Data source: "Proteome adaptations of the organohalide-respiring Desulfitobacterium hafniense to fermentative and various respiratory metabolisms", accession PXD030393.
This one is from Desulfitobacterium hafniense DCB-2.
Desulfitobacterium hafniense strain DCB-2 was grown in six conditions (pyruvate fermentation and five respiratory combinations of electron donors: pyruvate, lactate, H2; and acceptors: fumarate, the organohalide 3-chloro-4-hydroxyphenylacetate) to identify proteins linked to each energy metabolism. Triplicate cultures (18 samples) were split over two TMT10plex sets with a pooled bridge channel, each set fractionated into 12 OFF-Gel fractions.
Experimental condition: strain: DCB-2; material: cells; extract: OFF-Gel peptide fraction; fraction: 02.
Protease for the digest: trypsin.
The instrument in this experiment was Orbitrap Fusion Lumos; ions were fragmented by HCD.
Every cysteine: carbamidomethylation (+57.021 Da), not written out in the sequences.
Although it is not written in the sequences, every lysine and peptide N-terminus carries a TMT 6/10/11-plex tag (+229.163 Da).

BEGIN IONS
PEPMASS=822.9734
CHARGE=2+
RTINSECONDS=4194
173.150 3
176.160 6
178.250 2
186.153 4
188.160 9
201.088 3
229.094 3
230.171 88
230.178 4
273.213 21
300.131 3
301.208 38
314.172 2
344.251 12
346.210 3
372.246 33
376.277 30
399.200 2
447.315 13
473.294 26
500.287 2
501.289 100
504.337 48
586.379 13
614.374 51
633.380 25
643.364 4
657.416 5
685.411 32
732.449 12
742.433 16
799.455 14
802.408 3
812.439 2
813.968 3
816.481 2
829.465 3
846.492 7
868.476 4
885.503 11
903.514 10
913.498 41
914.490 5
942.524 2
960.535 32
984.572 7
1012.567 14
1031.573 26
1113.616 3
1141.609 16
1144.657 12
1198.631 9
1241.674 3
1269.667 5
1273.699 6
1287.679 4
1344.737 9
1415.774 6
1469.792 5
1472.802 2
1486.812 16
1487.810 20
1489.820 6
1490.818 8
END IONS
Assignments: internal-AE 201.09; internal-GGN 229.09; cleaved tag 230.17; a1+ 273.21; internal-AGGN 300.13; b1+ 301.21; internal-AEL 314.17; a2+ 344.25; b2+ 372.25; y1+ 376.28; y2+ 447.32; a3+ 473.29; b3+ 501.29; y3+ 504.34; a4+ 586.38; b4+ 614.37; y4+ 633.38; a5+ 657.42; b5+ 685.41; y5+ 732.45; b6+ 742.43; b7+ 799.46; precursor-H2O++ 813.97; y6-NH3+ 829.47; y6+ 846.49; y7-H2O+ 885.50; y7+ 903.51; b8+ 913.50; y8-H2O+ 942.52; y8+ 960.54; a9+ 984.57; b9+ 1012.57; y9+ 1031.57; a10+ 1113.62; b10+ 1141.61; y10+ 1144.66; b11+ 1198.63; a12+ 1241.67; b12+ 1269.67; y11+ 1273.70; y12+ 1344.74
First choice: AAELAGGNVEGAK, 99%
Modifications: only the fixed ones
Monoisotopic mass: 1643.9248 Da
Precursor error: +4.5 ppm
Share of listed intensity explained: 87%
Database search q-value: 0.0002
Species: Desulfitobacterium hafniense
Precursor neutral mass: 1643.932 Da
Order taken from the database: none